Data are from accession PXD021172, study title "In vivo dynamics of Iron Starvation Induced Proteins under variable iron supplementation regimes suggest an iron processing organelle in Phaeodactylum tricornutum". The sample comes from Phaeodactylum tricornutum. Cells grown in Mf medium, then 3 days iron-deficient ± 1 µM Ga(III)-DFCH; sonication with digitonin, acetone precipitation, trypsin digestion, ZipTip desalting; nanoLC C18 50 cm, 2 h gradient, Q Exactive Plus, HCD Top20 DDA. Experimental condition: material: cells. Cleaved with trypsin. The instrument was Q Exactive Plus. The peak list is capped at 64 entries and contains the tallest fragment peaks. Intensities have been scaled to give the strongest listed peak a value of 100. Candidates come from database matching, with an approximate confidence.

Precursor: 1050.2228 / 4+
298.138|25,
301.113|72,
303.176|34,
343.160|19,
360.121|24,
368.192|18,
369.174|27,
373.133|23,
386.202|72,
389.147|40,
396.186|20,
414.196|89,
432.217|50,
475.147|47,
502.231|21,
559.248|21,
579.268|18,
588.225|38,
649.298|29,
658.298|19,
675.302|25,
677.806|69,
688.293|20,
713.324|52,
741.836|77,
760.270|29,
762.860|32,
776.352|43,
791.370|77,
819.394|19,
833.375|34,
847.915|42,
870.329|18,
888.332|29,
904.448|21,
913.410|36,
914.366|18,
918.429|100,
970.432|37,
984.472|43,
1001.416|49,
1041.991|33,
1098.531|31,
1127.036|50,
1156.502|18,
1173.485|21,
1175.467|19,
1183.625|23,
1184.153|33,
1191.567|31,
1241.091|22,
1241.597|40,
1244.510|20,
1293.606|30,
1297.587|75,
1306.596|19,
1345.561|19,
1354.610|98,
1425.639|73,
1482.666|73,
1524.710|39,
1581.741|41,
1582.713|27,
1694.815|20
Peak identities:
  303.176 y2
  432.217 y3
  675.302 y6
  776.352 y7
  970.432 y8
  1156.502 y9
  1354.610 y11
  677.806 y11++
  1425.639 y12
  713.324 y12++
  1482.666 y13
  741.836 y13++
  1581.741 y14
  791.370 y14++
  1694.815 y15
  847.915 y15++
  904.448 y16++
  984.472 y17++
  1041.991 y18++
  1098.531 y19++
  1127.036 y20++
  1191.567 y21++
  1241.091 y22++
  301.113 b4
  414.196 b5
  888.332 b9
  1001.416 b10
  1173.485 b12
  1244.510 b13
  1345.561 b14
  396.186 b5-H2O
  870.329 b9-H2O
  386.202 a5
  343.160 int(GGDL)
  360.121 int(PM(ox)D)
  373.133 int(NEE)
  389.147 int(LDC(cam))
  475.147 int(PM(ox)DD)
  502.231 int(LDC(cam)L)
  579.268 int(PTWH(cam))
  1241.597 y22++ isotope
First choice: AGGDLPM(ox)DDIGDATNEEVEGLDC(cam)LIVGAPTWH(cam)TGADEQR - 65%
Precursor neutral mass: 4196.862 Da